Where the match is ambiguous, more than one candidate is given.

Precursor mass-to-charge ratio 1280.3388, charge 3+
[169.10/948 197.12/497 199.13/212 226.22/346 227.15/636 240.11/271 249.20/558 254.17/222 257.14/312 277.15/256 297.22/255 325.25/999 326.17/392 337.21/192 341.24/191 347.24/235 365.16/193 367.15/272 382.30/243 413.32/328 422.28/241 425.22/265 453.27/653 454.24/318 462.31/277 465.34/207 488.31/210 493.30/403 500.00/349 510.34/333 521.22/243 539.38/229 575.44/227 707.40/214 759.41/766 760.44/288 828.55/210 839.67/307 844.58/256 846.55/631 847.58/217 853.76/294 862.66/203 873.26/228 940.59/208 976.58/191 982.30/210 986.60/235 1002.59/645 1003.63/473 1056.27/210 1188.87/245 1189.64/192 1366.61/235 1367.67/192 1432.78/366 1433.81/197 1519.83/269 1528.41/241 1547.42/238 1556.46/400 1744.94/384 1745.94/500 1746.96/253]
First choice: YIPVQQGPVGVNVTYGGDHIPKSPFSVGVSPSLDLSK
Conf.: 90%
Calculated mass: 3837.9941 Da | Share of listed intensity explained: 33% | Bonds covered: 11 of 36 | Precursor neutral mass: 3837.995 Da | Order not fixed by the main ion series: Y1-I2, P3-Q6, G7-I20, P21-K22, P24-V27, G28-V29, P31-S32, L35-K37
Identified fragments: 249.20 [a2] | 277.15 [b2] | 347.24 [y3] | 365.16 [b6(2+)] | 462.31 [y4] | 575.44 [y5] | 759.41 [y7] | 760.44 [y7+i] | 828.55 [y8-H2O] | 846.55 [y8] | 847.58 [y8+i] | 873.26 [y17(2+)] | 1002.59 [y10] | 1003.63 [y10+i] | 1432.78 [y14] | 1433.81 [y14+i] | 1519.83 [y15] | 1744.94 [y17] | 1745.94 [y17+i]

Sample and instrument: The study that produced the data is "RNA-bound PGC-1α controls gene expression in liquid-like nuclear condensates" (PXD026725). Sampled organism(s): Mus musculus. The proteins were cleaved with trypsin. Fragment masses are of low resolution, good to about 0.5 m/z.